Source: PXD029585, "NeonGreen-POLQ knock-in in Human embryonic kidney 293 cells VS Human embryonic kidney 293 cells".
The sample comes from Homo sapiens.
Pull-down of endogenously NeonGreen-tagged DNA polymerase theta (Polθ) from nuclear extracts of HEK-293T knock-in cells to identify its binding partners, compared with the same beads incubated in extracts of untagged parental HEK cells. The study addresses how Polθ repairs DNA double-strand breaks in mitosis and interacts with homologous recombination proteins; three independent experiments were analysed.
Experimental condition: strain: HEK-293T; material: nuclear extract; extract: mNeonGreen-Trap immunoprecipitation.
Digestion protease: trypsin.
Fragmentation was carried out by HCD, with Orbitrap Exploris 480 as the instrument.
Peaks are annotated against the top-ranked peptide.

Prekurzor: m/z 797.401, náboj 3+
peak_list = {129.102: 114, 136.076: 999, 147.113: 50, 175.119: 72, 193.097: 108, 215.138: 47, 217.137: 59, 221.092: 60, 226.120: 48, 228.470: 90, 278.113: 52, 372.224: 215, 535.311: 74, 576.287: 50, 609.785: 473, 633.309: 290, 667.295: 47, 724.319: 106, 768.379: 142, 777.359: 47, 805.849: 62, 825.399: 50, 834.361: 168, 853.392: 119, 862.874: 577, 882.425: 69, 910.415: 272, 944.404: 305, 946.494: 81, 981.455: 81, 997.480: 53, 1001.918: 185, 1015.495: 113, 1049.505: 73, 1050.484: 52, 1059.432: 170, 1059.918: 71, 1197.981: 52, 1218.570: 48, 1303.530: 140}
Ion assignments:
ion	m/z
y1-H2O	129.10
imm. Y	136.08
y1	147.11
a2	215.14
y3	372.22
y8	946.49
b9-H2O	997.48
b9	1015.50
y9	1049.51
Candidates, best first: {"EILKEADTDVQVCPNYSIPQK": "fairly high, 90%"}
Formula: C104H168N26O36S | Protein: tRNA (guanine(27)-N(2))-dimethyltransferase (TRMT1L, Q7Z2T5) | Residues: 227-247 | Taxon: Homo sapiens | Measured neutral mass: 2389.181 Da